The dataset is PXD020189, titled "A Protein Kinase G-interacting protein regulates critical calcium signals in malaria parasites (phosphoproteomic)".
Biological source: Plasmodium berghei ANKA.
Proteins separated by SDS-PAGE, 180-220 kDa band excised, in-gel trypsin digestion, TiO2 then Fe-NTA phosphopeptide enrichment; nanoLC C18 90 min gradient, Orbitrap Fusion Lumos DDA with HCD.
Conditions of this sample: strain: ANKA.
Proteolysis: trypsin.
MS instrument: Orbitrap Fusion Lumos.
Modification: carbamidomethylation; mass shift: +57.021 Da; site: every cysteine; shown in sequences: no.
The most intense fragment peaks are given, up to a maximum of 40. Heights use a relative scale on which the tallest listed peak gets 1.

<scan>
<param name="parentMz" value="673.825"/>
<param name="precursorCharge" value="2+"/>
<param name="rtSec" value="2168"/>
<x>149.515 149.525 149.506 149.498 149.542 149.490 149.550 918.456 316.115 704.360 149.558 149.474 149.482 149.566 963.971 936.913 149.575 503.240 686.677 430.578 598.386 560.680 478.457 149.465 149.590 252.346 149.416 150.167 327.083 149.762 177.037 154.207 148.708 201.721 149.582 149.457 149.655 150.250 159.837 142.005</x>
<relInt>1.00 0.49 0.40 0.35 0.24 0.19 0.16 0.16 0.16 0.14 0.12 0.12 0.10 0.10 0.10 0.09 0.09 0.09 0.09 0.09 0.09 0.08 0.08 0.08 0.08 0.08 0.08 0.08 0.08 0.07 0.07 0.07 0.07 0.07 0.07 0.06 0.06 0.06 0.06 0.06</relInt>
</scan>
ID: [Acetyl]-SEGLDVDNAKEK
Assignment confidence: fairly high
Modified residues: acetylation on the N-terminus; Formula: C55H91N15O24; Calculated monoisotopic mass: 1345.6361 Da; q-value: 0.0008
Ion assignments:
* 316.115 = b3
* 704.360 = y6
* 918.456 = y8